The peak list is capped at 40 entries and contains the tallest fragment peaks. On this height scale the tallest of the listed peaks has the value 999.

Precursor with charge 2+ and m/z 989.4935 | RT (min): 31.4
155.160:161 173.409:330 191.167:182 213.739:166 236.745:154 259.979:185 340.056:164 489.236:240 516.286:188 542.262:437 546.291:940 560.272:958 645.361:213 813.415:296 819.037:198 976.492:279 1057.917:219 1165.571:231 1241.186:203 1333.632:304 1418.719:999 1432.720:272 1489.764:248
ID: [+26.0157]-PTYTAPGVYVEEVPSSQK [low, 40%]
Peak identities: y5 546.291, y6 645.361, y10 1165.571, y13 1418.719, y14 1489.764, b4 489.236, b5 560.272, b8 813.415, b9 976.492, b12 1333.632, b13 1432.720, b5-H2O 542.262, internal-PGVYV 516.286

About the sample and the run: Sample from Ferrimicrobium acidiphilum DSM 19497. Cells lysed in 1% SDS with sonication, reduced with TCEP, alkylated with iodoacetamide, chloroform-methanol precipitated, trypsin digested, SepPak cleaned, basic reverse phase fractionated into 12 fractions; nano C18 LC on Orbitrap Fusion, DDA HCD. Sample details: strain: DSM 19497; material: cells. The digestion used trypsin. For these measurements the instrument was Orbitrap Fusion and fragmentation was done by HCD.